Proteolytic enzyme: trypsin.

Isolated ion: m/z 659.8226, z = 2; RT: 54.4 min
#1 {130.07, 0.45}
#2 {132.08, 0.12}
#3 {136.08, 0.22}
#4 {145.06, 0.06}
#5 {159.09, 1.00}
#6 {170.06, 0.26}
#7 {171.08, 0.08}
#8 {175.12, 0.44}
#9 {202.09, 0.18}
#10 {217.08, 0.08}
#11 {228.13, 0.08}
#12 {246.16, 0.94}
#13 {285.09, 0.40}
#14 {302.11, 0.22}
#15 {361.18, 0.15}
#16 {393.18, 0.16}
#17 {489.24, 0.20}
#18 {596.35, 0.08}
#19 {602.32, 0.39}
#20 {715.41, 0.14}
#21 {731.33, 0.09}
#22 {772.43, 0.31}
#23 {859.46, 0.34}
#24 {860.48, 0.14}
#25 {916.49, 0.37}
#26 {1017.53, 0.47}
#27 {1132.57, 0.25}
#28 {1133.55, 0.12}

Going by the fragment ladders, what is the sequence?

The precursor, m/z 659.8226 with charge state 2+, has neutral mass 1317.631 Da.

Reading from the C-terminal end, the y series starts at water plus a proton (19.018):
y1 175.12: +156.10 = R
y2 246.16: +71.04 = A
y3 361.18: +115.02 = D
y4 489.24: +128.06 = Q
y5 602.32: +113.08 = L/I
y6 715.41: +113.09 = L/I
y7 772.43: +57.02 = G
y8 859.46: +87.03 = S
y9 916.49: +57.03 = G
y10 1017.53: +101.04 = T
How far from the last y ion to MH+? 301.11 = a gap (could be D + W, in either order)

Putting the steps together: [301.11]TGSGLLQDAR. This is not a full sequence. Mass does not tell L from I, so L stands for either.

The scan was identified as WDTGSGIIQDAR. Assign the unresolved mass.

301.11 Da is WD, whose residues add up to 301.106.
The peptide's calculated mass is 1317.631 Da.

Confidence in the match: 0.99
Explained peaks:
* 159.09 = imm. W
* 175.12 = y1+
* 217.08 = internal DT
* 246.16 = y2+
* 302.11 = b2+
* 361.18 = y3+
* 489.24 = y4+
* 602.32 = y5+
* 715.41 = y6+
* 772.43 = y7+
* 859.46 = y8+
* 916.49 = y9+
* 1017.53 = y10+